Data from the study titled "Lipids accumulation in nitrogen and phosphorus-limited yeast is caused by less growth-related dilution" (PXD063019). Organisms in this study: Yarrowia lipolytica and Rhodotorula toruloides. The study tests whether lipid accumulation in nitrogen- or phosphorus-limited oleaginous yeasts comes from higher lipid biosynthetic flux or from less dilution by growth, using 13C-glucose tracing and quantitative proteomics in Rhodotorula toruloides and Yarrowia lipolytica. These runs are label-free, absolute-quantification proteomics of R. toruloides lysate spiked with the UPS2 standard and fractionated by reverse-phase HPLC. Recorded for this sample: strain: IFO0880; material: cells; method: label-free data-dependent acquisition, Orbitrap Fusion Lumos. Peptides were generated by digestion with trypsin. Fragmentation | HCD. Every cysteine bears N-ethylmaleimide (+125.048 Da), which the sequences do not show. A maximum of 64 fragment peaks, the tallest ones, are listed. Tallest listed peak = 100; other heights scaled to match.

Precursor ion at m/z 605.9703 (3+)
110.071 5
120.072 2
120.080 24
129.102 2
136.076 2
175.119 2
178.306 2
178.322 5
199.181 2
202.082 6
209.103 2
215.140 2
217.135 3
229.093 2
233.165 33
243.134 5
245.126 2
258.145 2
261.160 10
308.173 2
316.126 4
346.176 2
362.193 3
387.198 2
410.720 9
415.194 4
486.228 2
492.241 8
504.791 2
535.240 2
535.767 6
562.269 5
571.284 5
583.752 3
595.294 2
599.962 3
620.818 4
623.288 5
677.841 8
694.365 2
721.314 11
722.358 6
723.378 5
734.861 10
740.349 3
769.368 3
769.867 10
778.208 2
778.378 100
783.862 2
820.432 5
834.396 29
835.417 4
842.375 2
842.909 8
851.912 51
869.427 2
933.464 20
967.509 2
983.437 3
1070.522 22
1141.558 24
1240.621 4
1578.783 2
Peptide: IFSNNVAHVLNDETSR (prob. 0.99)
Elemental formula: C77H122N24O27
Backbone bonds with an ion: 12 of 15
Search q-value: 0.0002
Neutral mass: 1814.889 Da
Interpreted peaks: 110.071 -> immonium H; 120.080 -> immonium F; 175.119 -> y_1; 202.082 -> SN internal; 209.103 -> AH internal; 229.093 -> NN internal; 233.165 -> a_2; 245.126 -> y_2-NH3; 261.160 -> b_2; 308.173 -> VAH internal; 316.126 -> SNN internal; 346.176 -> y_3-NH3; 415.194 -> SNNV internal; 492.241 -> y_4; 535.767 -> y_9^2; 571.284 -> y_10^2; 599.962 -> p-H2O^3; 620.818 -> y_11^2; 677.841 -> y_12^2; 721.314 -> y_6; 734.861 -> y_13^2; 769.368 -> b_14-NH3^2; 769.867 -> y_14-NH3^2; 778.378 -> y_14^2; 834.396 -> y_7; 842.909 -> y_15-H2O^2; 851.912 -> y_15^2; 933.464 -> y_8; 1070.522 -> y_9; 1141.558 -> y_10; 1240.621 -> y_11